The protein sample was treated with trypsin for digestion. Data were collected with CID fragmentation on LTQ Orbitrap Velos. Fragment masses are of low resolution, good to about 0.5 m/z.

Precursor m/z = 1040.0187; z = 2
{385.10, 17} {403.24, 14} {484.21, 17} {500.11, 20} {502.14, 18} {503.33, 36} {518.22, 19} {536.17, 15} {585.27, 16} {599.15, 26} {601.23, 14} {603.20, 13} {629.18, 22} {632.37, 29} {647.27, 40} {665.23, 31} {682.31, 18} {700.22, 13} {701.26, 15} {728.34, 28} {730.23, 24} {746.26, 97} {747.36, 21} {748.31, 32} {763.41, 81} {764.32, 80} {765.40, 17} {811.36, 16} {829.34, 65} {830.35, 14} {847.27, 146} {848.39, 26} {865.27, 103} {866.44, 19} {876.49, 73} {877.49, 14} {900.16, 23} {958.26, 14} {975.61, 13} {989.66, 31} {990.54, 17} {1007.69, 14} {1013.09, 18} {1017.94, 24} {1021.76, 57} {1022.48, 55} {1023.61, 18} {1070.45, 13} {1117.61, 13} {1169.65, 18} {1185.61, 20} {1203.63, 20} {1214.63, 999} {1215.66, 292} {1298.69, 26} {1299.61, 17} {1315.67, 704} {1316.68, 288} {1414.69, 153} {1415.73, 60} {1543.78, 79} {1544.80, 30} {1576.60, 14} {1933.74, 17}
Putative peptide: FDDGTEVTPQLLMESGLVK
Est. probability: 0.99
Mods: none; Chemical formula: C91H147N21O32S
Labelled peaks:
{385.10, 17}(n/a) {403.24, 14}(n/a) {484.21, 17}(n/a) {500.11, 20}(n/a) {502.14, 18}(n/a) {503.33, 36}(y5) {518.22, 19}(b5-H2O) {536.17, 15}(b5) {585.27, 16}(n/a) {599.15, 26}(n/a) {601.23, 14}(n/a) {603.20, 13}(n/a) {629.18, 22}(n/a) {632.37, 29}(y6) {647.27, 40}(b6-H2O) {665.23, 31}(b6) {682.31, 18}(n/a) {700.22, 13}(n/a) {701.26, 15}(n/a) {728.34, 28}(n/a) {730.23, 24}(n/a) {746.26, 97}(b7-H2O) {747.36, 21}(b7-H2O iso1) {748.31, 32}(n/a) {763.41, 81}(y7) {764.32, 80}(b7) {765.40, 17}(b7 iso1) {811.36, 16}(n/a) {829.34, 65}(n/a) {830.35, 14}(n/a) {847.27, 146}(b8-H2O) {848.39, 26}(b8-H2O iso1) {865.27, 103}(b8) {866.44, 19}(b8 iso1) {876.49, 73}(y8) {877.49, 14}(y8 iso1) {900.16, 23}(y17-H2O²⁺) {958.26, 14}(n/a) {975.61, 13}(n/a) {989.66, 31}(y9) {990.54, 17}(y9 iso1) {1007.69, 14}(n/a) {1013.09, 18}(n/a) {1017.94, 24}(n/a) {1021.76, 57}(n/a) {1022.48, 55}(n/a) {1023.61, 18}(n/a) {1070.45, 13}(n/a) {1117.61, 13}(n/a) {1169.65, 18}(n/a) {1185.61, 20}(n/a) {1203.63, 20}(b11) {1214.63, 999}(y11) {1215.66, 292}(y11 iso1) {1298.69, 26}(n/a) {1299.61, 17}(n/a) {1315.67, 704}(y12) {1316.68, 288}(b12) {1414.69, 153}(y13) {1415.73, 60}(y13 iso1) {1543.78, 79}(y14) {1544.80, 30}(y14 iso1) {1576.60, 14}(n/a) {1933.74, 17}(n/a)